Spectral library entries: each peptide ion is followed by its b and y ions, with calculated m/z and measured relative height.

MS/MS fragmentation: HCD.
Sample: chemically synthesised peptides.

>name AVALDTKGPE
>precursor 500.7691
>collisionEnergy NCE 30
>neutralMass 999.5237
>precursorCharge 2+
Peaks
171.113 999 = b2
830.425 979 = y8
646.304 789 = y6
242.150 649 = b3
148.060 470 = y1
759.388 400 = y7
531.277 340 = y5
430.230 190 = y4
355.234 110 = b4
245.113 90 = y2
302.135 90 = y3
380.198 40 = y7++
415.716 30 = y8++

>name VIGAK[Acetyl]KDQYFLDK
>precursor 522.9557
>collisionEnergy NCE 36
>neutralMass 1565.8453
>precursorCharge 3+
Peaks
677.854 999 = y11++
262.140 989 = y2
928.441 689 = y7
147.113 599 = y1
1056.536 589 = y8
375.224 549 = y3
613.824 430 = y9++
522.292 410 = y4
213.160 340 = b2
685.356 230 = y5
649.343 200 = y10++
734.396 190 = y12++
813.414 150 = y6
528.772 130 = y8++
1226.642 50 = y9

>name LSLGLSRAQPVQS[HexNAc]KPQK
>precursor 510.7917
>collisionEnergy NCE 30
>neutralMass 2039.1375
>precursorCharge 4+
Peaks
201.123 999 = b2
372.224 859 = y3
863.976 500 = y14++
926.542 150 = b9
463.775 90 = b9++
918.489 90 = y6
371.229 70 = b4
576.320 70 = y14+++
614.014 70 = y15+++
790.430 70 = y5
500.319 60 = y4
147.113 30 = y1
735.407 30 = y11++
778.923 30 = y12++
835.465 30 = y13++
512.301 20 = b10++
643.025 20 = y16+++
1114.610 20 = y8

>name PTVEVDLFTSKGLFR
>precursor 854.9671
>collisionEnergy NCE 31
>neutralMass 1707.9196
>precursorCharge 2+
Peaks
1183.647 999 = y10
427.219 939 = b4
955.536 739 = y8
808.468 549 = y7
1282.715 529 = y11
199.108 470 = b2
1068.620 470 = y9
1411.758 420 = y12
755.917 390 = y13++
641.314 350 = b6
806.441 270 = y14++
492.293 260 = y4
707.420 260 = y6
526.287 250 = b5
298.176 240 = b3
706.383 160 = y12++
1510.826 160 = y13
175.119 140 = y1
641.861 130 = y11++
620.388 120 = y5
322.187 80 = y2
754.398 80 = b7
1611.874 60 = y14
534.814 50 = y9++
592.327 50 = y10++
435.271 40 = y3
901.467 30 = b8
478.272 20 = y8++
694.377 20 = b13++
1534.815 10 = b14

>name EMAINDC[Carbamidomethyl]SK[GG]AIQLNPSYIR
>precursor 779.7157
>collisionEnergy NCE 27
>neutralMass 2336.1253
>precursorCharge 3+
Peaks
635.351 999 = y5
749.394 639 = y6
990.537 569 = y8
862.478 509 = y7
332.127 280 = b3
946.968 210 = y15++
261.090 190 = b2
1103.621 190 = y9
1174.658 180 = y10
1039.028 120 = y17++
318.179 110 = y5++
1003.510 100 = y16++
175.119 90 = y1
889.946 90 = y14++
288.203 60 = y2
538.298 60 = y4
832.433 60 = y13++
445.212 50 = b4
674.305 50 = b11++
752.418 50 = y12++
1234.519 50 = b10
451.266 40 = y3
1163.482 30 = b9
1347.603 30 = b11
708.902 20 = y11++

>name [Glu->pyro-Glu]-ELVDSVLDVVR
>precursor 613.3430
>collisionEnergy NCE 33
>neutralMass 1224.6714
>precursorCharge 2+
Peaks
601.367 999 = y5
902.494 589 = y8
787.467 410 = y7
488.283 400 = y4
700.435 310 = y6
324.192 250 = b3
373.256 250 = y3
175.119 200 = y1
439.219 150 = b4
526.251 140 = b5
274.187 130 = y2
225.123 50 = b2
1001.563 30 = y9
625.319 20 = b6

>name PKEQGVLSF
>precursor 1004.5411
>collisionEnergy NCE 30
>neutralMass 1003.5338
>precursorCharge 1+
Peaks
639.346 999 = b6
752.430 869 = b7
839.462 420 = b8
226.155 340 = b2
483.256 250 = b4
355.198 180 = b3
540.278 160 = b5
907.488 70 = y8

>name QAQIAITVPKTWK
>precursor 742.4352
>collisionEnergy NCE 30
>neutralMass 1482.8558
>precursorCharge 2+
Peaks
659.388 999 = y5
1043.625 899 = y9
859.504 659 = y7
328.162 589 = b3
972.588 559 = y8
1156.709 310 = y10
200.103 250 = b2
758.456 180 = y6
434.240 150 = y3
512.283 150 = b5
441.246 130 = b4
147.113 120 = y1
1284.767 110 = y11
333.192 100 = y2
642.887 70 = y11++
625.367 50 = b6
562.335 20 = y4
678.406 20 = y12++

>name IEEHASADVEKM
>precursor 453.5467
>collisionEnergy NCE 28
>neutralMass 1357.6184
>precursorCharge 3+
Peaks
623.274 999 = y11++
278.153 480 = y2
494.232 400 = y9++
558.753 300 = y10++
150.058 240 = y1
407.196 230 = y3
243.134 190 = b2
506.264 190 = y4
621.291 190 = y5
779.360 180 = y7
853.369 180 = b8
850.398 160 = y8
509.235 140 = b4
427.188 130 = b8++
692.328 120 = y6
255.121 100 = b4++
334.156 100 = b6++
290.640 70 = b5++
580.273 70 = b5
667.305 60 = b6
952.437 60 = b9
253.636 50 = y4++
346.668 50 = y6++
541.243 40 = b10++
311.149 30 = y5++
738.342 30 = b7
987.456 30 = y9
1081.480 30 = b10
369.674 20 = b7++
390.184 20 = y7++
476.722 10 = b9++

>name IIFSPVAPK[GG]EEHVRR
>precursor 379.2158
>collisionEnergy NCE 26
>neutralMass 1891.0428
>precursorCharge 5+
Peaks
388.879 999 = y8+++
412.558 330 = y9+++
582.815 330 = y8++
413.220 160 = y6++
618.334 160 = y9++
461.276 130 = b4
534.289 120 = y7++
227.175 110 = b2
477.932 90 = y11+++
667.868 70 = y10++
558.329 60 = b5
175.119 50 = y1
374.244 50 = b3
284.177 40 = y4++
348.699 40 = y5++
657.397 40 = b6
716.394 20 = y11++

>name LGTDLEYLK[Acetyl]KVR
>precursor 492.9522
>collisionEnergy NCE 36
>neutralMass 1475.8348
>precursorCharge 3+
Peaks
848.535 999 = y6
977.578 729 = y7
572.388 589 = y4
685.472 589 = y5
402.282 320 = y3
175.119 230 = y1
424.771 220 = y6++
545.835 210 = y8++
274.187 170 = y2
682.383 170 = y11++
171.113 160 = b2
1090.662 160 = y8
603.348 130 = y9++
489.293 110 = y7++
1205.689 110 = y9
343.240 70 = y5++
653.872 70 = y10++
387.187 60 = b4
286.698 40 = y4++
272.160 20 = b3

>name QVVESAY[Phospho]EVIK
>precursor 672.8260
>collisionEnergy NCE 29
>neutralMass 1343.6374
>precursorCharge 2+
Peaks
889.407 999 = y7
1117.518 949 = y9
1018.449 559 = y8
228.134 420 = b2
802.375 290 = y6
731.338 260 = y5
147.113 240 = y1
260.197 130 = y2
327.203 70 = b3
401.691 50 = y6++
1216.586 50 = y10
488.308 40 = y4

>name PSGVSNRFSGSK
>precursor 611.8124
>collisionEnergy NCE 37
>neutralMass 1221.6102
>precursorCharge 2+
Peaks
1125.565 999 = y11
1038.533 659 = y10
882.443 609 = y8
242.114 350 = b3
563.286 320 = y11++
185.092 250 = b2
147.113 190 = y1
519.770 140 = y10++
234.145 120 = y2
981.511 120 = y9
291.166 110 = y3
525.267 90 = y5
795.411 90 = y7
698.358 80 = b7
341.182 70 = b4
378.198 70 = y4
989.480 60 = b10
681.368 50 = y6
932.458 50 = b9
441.725 40 = y8++
1076.512 40 = b11
495.244 30 = b10++